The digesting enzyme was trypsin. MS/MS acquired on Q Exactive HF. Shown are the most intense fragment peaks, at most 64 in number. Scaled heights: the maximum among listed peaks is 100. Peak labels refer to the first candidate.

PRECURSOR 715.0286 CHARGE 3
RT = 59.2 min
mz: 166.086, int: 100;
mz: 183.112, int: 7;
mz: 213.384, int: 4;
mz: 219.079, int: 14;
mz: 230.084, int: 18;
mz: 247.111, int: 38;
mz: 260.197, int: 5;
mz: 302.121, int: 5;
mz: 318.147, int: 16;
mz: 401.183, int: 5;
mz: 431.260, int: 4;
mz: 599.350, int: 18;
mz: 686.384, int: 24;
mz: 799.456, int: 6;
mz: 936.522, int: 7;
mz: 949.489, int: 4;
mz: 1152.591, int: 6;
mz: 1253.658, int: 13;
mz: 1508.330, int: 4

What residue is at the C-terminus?
Lysine, i.e. K.

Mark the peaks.
260.197 is y2, 431.260 is y4, 599.350 is y6, 686.384 is y7, 799.456 is y8, 936.522 is y9, 1152.591 is y11, 1253.658 is y12, 247.111 is b2, 318.147 is b3, 183.112 is b2-CH4SO, 401.183 is b4-H2O, 219.079 is internal M(ox)A

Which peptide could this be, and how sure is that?
VM(ox)ATLGDSVTTDHISPAGNIK
How sure: 99%
Next best: none

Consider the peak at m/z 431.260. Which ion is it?
Assignment for m/z 431.260: y4, i.e. the last 4 residues (GNIK), charge 1+.